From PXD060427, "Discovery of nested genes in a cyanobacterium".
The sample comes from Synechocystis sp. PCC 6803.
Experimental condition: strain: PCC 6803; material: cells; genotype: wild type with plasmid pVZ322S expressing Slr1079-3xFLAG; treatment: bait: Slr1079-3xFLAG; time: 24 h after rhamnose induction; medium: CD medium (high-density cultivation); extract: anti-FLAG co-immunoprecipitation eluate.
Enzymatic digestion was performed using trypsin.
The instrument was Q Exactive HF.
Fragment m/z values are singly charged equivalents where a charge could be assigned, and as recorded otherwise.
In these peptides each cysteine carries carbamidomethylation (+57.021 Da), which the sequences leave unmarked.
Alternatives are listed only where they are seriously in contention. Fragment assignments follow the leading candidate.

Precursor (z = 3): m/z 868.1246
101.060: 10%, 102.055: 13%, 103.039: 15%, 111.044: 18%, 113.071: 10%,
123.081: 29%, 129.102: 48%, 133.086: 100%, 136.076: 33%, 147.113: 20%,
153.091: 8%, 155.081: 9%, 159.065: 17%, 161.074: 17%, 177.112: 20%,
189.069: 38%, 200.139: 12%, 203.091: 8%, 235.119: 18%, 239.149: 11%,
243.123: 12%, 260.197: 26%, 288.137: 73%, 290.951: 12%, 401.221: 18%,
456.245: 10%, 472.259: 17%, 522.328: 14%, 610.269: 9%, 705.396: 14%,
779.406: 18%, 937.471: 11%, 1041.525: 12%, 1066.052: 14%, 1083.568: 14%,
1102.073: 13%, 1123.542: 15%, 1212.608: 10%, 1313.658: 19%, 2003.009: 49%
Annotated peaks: 102.055 (Imm-E), 129.102 (y1-H2O), 136.076 (Imm-Y), 147.113 (y1), 155.081 (internal-PG), 161.074 (a2), 189.069 (b2), 200.139 (internal-AK), 235.119 (internal-PH), 260.197 (y2), 288.137 (b3), 401.221 (b4), 456.245 (internal-PGSIT), 472.259 (b5), 522.328 (y4), 1066.052 (y19++), 1083.568 (y9), 1212.608 (y10), 1313.658 (y11), 2003.009 (y18)
Rank 1: GMVLAKPGSITPHTEFEGEVYVLK
Match probability: 0.90
Mods: none
Theoretical neutral mass: 2601.3513 Da
Cleavages seen: 11 of 23
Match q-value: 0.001
Species: Synechocystis sp.
Precursor neutral mass: 2601.352 Da